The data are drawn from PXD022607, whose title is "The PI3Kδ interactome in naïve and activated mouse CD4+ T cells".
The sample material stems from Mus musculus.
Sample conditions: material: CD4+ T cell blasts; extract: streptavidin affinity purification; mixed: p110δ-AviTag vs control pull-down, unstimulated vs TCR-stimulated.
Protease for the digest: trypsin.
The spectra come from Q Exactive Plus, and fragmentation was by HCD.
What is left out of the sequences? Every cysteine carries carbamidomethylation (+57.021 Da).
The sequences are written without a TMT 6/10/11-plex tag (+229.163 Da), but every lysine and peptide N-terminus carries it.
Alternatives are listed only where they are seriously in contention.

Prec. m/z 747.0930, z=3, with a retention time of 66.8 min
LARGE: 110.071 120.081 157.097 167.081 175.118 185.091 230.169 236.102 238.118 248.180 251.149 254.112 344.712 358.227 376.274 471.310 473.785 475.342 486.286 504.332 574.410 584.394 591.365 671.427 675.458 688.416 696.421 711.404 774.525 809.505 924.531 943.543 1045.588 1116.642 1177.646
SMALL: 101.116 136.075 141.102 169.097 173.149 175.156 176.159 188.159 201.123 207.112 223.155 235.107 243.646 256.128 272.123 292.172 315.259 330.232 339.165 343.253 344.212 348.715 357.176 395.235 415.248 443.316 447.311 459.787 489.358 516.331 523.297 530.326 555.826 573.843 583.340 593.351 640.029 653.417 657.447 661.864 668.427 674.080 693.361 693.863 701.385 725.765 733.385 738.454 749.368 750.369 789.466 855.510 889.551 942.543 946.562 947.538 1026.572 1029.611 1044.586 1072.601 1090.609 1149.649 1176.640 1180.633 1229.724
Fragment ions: 376.274: y1, 475.342: y2, 574.410: y3, 675.458: y4, 774.525: y5, 889.551: y6, 1180.633: y9, 344.212: b1, 415.248: b2, 486.286: b3, 583.340: b4, 696.421: b5, 809.505: b6, 946.562: b7, 473.785: b7(2+), 530.326: b8(2+), 573.843: b9(2+), 733.385: b12(2+), 657.447: y4-H2O, 1029.611: y8-CH4SO, 1116.642: y9-CH4SO, 1229.724: y10-CH4SO, 593.351: b10-H2O(2+), 668.427: a5, 725.765: precursor-CH4SO(3+), 110.071: H immonium, 230.169: tag ion
Matches:
  NAAPILHLSGM[Oxidation]DVTVVK (0.90)
Mods: oxidation on M11
Calculated mass: 2238.2812 Da
Precursor error: -10.7 ppm
Share of listed intensity explained: 44%
Bond coverage: 15 of 16
Neutral mass: 2238.257 Da